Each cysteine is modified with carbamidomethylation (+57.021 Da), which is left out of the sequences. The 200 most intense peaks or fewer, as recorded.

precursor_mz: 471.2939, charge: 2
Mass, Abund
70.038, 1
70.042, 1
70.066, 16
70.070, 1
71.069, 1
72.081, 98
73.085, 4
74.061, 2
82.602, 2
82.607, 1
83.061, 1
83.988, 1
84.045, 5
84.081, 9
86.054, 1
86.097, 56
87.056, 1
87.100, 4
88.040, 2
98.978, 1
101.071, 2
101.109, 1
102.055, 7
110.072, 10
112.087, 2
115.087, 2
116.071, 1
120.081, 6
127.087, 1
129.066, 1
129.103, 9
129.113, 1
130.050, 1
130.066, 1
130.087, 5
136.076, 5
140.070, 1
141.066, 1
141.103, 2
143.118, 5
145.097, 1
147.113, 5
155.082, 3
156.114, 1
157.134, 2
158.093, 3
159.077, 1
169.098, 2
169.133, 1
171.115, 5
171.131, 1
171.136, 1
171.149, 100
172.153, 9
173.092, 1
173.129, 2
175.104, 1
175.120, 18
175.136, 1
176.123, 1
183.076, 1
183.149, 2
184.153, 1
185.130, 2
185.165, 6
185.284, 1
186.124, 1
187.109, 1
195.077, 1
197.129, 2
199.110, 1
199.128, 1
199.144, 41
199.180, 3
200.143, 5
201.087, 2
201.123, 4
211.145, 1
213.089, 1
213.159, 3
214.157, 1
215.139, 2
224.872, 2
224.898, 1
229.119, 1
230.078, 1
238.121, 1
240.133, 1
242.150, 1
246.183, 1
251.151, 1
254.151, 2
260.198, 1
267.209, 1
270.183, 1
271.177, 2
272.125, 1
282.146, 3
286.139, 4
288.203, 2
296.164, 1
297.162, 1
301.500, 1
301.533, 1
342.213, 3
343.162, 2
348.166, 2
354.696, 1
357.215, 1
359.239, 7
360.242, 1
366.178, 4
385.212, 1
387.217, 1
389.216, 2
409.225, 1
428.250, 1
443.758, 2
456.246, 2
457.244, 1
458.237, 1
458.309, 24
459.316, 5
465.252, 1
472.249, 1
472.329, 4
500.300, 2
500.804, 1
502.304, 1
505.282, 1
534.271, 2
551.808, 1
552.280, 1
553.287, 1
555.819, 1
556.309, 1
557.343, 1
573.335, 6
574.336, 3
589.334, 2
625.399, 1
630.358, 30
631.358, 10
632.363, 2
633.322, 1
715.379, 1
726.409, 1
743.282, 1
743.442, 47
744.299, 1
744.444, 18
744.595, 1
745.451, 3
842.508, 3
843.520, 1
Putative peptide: VVLGDVALR
Assignment confidence: 99%
Could also be: n/a
Elemental formula: C42H76N12O12 | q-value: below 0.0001 | Organism: Streptomyces peucetius | Neutral mass: 940.573 Da
Peak identities: immonium V (72.081); immonium V iso1 (73.085); immonium L/I (86.097); immonium L/I iso1 (87.100); immonium D (88.040); immonium R-17 (112.087); immonium R (129.113); int(LG-28) (143.118); int(AL-28) (157.134); y1-17 (158.093); int(LG) (171.115); a2 (171.149); a2 iso1 (172.153); y1 (175.120); y1 iso1 (176.123); int(AL) (185.130); int(VL-28) (185.165); b2 (199.144); int(VL) (213.159); int(VLG) (270.183); y2-17 (271.177); int(GDV) (272.125); int(LGD) (286.139); y2 (288.203); y3-17 (342.213); int(GDVA) (343.162); y3 (359.239); y3 iso1 (360.242); y4 (458.309); y4 iso1 (459.316); y5-17 (556.309); y5 (573.335); y5 iso1 (574.336); y6 (630.358); y6 iso1 (631.358); y6 iso2 (632.363); y7-17 (726.409); y7 (743.442); y7 iso1 (744.444); y7 iso2 (745.451); y8 (842.508)

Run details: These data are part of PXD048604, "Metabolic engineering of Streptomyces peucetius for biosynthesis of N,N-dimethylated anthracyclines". Sample source (organism): Streptomyces peucetius subsp. caesius. Biomass lysed in SDS buffer, chloroform-methanol precipitation, RapiGest, DTT/iodoacetamide, trypsin digestion, StageTip C18 desalting; nanoLC (HSS T3 C18) on Q Exactive HF, positive DDA, MaxQuant LFQ. Enzyme: trypsin. The instrument was Q Exactive HF, and the fragmentation method was HCD.